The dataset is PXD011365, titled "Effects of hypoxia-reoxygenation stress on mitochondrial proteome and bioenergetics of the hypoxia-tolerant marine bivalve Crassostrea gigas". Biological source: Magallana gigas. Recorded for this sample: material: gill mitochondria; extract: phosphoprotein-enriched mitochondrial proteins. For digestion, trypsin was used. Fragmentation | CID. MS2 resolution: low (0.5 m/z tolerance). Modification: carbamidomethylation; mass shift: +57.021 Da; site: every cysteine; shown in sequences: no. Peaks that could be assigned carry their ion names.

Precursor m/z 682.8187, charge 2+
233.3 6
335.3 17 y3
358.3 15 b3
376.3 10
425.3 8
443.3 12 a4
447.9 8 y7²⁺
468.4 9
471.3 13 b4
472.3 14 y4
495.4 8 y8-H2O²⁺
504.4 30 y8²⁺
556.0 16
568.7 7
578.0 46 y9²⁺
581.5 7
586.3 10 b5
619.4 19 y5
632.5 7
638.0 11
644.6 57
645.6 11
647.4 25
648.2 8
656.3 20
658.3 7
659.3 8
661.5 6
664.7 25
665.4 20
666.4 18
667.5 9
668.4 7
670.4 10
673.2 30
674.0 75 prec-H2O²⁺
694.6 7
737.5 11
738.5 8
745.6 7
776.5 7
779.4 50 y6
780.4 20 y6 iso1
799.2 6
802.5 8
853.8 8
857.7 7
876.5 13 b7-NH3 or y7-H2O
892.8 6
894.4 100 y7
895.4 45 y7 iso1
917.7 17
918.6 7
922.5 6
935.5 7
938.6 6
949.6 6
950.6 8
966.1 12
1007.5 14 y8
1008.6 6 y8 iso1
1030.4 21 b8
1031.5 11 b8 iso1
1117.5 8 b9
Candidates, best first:
* (pyro)-QVFIDCFHSTK (almost certain)
PTMs: cyclisation to pyroglutamate on the N-terminus
Chemical formula: C62H89N15O18S
Error: -0.2 ppm
Explained intensity: 53%
Cleavages seen: 8 of 10
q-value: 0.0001
Precursor neutral mass: 1363.623 Da
Order not shown by the fragments: Q1-V2, T10-K11